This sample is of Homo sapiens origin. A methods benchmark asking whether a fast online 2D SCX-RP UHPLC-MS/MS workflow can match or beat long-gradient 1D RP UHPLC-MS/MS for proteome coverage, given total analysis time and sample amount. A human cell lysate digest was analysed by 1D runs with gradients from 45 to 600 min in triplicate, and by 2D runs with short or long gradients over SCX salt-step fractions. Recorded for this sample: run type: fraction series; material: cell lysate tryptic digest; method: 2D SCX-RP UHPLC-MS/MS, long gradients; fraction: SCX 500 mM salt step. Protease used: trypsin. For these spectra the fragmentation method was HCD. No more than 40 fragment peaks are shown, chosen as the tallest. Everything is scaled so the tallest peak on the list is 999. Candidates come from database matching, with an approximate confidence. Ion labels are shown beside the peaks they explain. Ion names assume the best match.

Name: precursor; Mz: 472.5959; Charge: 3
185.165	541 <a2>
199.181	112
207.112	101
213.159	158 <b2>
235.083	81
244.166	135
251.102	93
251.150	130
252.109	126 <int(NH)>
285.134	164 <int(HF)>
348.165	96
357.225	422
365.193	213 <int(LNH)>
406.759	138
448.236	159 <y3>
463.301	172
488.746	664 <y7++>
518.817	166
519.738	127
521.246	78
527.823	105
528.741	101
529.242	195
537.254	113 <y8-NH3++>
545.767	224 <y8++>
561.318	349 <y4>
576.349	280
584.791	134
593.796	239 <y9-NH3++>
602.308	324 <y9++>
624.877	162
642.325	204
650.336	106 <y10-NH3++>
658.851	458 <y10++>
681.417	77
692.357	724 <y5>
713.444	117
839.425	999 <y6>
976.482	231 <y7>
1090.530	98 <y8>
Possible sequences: {"VLLNHFMLC(cam)IR": "secure"}
Modified residues: carbamidomethylation on C9
Molecular formula: C64H106N18O14S2
Calculated mass: 1414.7577 Da
Precursor error: +5.7 ppm
Matched intensity: 65%
Protein match: Integrator complex subunit 1 (INTS1, Q8N201)
Protein positions: 418-428
Observed mass: 1414.766 Da
Residues the ladder does not order: C9-R11